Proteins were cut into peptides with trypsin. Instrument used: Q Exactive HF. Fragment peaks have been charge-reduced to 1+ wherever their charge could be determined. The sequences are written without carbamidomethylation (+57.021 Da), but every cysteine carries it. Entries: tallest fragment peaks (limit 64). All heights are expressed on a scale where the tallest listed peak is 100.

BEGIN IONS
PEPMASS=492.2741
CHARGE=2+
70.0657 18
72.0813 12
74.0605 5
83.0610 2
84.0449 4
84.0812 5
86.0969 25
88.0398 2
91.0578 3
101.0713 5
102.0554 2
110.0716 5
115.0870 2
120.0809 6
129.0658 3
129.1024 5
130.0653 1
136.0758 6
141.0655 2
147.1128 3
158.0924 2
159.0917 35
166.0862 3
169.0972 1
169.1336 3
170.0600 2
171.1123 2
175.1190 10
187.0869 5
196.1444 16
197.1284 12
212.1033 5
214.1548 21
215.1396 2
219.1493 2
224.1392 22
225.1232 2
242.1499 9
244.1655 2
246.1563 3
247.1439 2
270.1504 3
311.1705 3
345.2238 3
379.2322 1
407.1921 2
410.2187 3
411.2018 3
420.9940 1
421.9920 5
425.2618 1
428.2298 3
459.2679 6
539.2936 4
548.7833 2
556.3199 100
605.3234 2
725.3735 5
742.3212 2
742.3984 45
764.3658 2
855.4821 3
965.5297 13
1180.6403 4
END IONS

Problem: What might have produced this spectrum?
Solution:
#1 QLWPNVAR | 99%

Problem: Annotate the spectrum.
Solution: 556.3199: y5 | 742.3984: y6 | 159.0917: W immonium | 86.0969: L/I immonium | 224.1392: b2-H2O | 214.1548: a2 | 70.0657: P immonium | 72.0813: V immonium | 175.1190: y1 | 242.1499: b2 | 459.2679: y4 | 212.1033: int PN | 101.0713: a1 | 725.3735: y6-NH3 | 539.2936: y5-NH3 | 84.0449: Q-NH3 immonium | 246.1563: y2 | 410.2187: b3-H2O | 270.1504: y5-NH3++ | 311.1705: int PNV | 411.2018: b3-NH3 | 345.2238: y3 | 855.4821: y7 | 428.2298: b3 | 225.1232: b2-NH3 | 171.1123: int VA | 158.0924: y1-NH3

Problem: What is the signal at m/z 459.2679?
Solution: m/z 459.2679: y4, the last 4 residues (NVAR), charge 1+.

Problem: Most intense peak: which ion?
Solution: The peak at m/z 556.3199 is the ion y5, which here means the last 5 residues (PNVAR), charge 1+.

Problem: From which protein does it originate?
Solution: Poly(R)-hydroxyalkanoic acid synthase (phbC, A0A2K5APY0), residues 439 to 446.

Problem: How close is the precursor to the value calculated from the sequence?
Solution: theoretical_mz=492.2747; error=-1.2 ppm.